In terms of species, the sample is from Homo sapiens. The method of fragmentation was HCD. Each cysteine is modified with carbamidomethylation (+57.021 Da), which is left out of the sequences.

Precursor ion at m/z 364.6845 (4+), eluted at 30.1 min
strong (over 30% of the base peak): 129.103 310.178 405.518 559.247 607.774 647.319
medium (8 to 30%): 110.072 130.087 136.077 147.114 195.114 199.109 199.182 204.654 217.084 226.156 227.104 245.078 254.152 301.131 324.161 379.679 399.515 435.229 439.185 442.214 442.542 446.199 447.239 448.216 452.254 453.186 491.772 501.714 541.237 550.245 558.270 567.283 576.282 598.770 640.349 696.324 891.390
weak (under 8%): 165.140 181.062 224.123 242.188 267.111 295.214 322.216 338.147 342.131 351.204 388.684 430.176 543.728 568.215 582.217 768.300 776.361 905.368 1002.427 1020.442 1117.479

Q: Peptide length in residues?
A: Residue count: 12.

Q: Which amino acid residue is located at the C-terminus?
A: It is lysine (K).

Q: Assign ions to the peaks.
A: y1-H2O 129.103, y10++ 607.774, y9++ 559.247, y10+++ 405.518, y5 647.319, y2 310.178, y11+++ 448.216, y6-H2O++ 379.679, y3 447.239, y4 576.282, y5++ 324.161, int(PPED) 439.185, H immonium 110.072, y7++ 446.199, int(ED-CO) 217.084, int(ED) 245.078, y1 147.114, y7 891.390, y8-H2O++ 501.714, int(PP) 195.114, int(HY) 301.131, y9-H2O++ 550.245, int(KPPE) 452.254, int(KP) 226.156, y10-H2O++ 598.770, Y immonium 136.077, int(PE) 227.104, y4-H2O 558.270, y1-NH3 130.087, int(PE-CO) 199.109, int(PED) 342.131, y8 1020.442, b2 242.188, y3++ 224.123, int(AEH) 338.147, b3-NH3 322.216, int(EH) 267.111, y8-H2O 1002.427, y6 776.361, y6++ 388.684, y9 1117.479, int(EHY) 430.176

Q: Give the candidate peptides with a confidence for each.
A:
1. LKPPEDEAEHYK, probability 99%

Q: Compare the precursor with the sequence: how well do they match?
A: The m/z should be 364.6833 in theory, so the error is +3.2 ppm.

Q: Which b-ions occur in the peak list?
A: b2.

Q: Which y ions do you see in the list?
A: y1, y2, y3, y4, y5, y6, y7, y8, y9, y10 and y11.